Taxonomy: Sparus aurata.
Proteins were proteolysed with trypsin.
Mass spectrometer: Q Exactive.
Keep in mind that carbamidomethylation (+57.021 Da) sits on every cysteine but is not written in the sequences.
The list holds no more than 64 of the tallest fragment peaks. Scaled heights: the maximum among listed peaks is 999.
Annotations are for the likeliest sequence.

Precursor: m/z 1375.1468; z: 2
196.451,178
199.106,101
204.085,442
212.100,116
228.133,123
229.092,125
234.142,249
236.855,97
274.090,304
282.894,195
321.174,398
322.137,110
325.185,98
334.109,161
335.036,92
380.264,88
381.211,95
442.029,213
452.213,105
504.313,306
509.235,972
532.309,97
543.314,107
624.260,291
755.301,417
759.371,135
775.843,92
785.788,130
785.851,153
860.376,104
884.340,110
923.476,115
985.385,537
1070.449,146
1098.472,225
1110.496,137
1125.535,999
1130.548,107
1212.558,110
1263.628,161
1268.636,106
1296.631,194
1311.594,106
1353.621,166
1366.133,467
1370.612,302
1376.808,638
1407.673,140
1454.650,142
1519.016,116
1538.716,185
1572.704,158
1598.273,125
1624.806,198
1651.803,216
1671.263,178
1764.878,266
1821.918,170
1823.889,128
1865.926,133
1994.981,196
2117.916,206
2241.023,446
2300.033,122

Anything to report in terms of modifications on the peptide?
The answer is no.

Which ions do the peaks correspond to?
y2 = 234.142 | y3 = 321.174 | y4 = 452.213 | y5 = 509.235 | y6 = 624.260 | y7 = 755.301 | y8 = 884.340 | y9 = 985.385 | y10 = 1098.472 | y16 = 1821.918 | y22++ = 1125.535 | b3 = 229.092 | b15 = 1296.631 | b17 = 1538.716 | b18 = 1651.803 | b19 = 1764.878 | b20 = 1865.926 | b21 = 1994.981 | b23 = 2241.023 | p-H2O++ = 1366.133 | internal-IN = 228.133

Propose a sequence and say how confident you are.
GGNVGDGGGAADRVINQILTEMDGMSSK, probability 99%

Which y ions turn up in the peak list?
y2, y3, y4, y5, y6, y7, y8, y9, y10, y16 and y22.

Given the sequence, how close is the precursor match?
The calculated value is m/z 1375.1476, and the resulting error is -0.6 ppm.

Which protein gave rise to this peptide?
Transitional endoplasmic reticulum ATPase (VCP, A0A671VWG5), residues 587 to 614.